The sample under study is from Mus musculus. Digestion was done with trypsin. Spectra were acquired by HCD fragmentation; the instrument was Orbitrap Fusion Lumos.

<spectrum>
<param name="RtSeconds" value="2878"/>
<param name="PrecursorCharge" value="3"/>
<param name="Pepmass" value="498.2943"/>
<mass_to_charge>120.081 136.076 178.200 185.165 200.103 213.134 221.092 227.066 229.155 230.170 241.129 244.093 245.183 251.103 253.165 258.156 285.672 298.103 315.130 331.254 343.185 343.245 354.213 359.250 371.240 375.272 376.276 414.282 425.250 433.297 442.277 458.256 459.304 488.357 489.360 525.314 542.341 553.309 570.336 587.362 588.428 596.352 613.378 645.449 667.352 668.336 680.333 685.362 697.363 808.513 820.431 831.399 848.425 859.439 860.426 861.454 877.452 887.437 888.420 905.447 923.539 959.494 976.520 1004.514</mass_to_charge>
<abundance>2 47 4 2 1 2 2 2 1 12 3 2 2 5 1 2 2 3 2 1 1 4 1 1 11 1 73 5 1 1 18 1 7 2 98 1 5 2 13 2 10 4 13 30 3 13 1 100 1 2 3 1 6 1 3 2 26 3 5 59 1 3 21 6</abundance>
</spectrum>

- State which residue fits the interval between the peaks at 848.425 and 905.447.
  The gap amounts to 57.022; the matching residue is glycine (G) at residue mass 57.021.

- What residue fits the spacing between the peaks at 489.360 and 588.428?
  Observed 99.068, residue mass 99.068, matched to valine (V).

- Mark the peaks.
  376.28 [y1 +K[TMT6plex]], 489.36 [y2 +L], 245.18 [y2++], 588.43 [y3 +V], 645.45 [y4 +G], 808.51 [y5 +Y], 923.54 [y6 +D], 258.16 [b2 +RT], 371.24 [b3 +I], 442.28 [b4 +A], 570.34 [b5 +Q], 285.67 [b5++], 685.36 [b6 +D], 343.19 [b6++], 848.43 [b7 +Y], 905.45 [b8 +G], 1004.51 [b9 +V], 359.25 [y1-NH3], 241.13 [b2-NH3], 354.21 [b3-NH3], 425.25 [b4-NH3], 553.31 [b5-NH3], 667.35 [b6-H2O], 668.34 [b6-NH3], 831.40 [b7-NH3], 887.44 [b8-H2O], 888.42 [b8-NH3], 343.25 [a3], 414.28 [a4], 542.34 [a5], 820.43 [a7], 877.45 [a8], 976.52 [a9], 200.10 [int(AQ)], 221.09 [int(YG)], 244.09 [int(QD)], 315.13 [int(AQD)], 136.08 [Imm-Y], 230.17 [cleaved tag]

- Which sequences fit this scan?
  RTIAQDYGVLK[TMT6plex]
Conf.: very high
Alternatives: none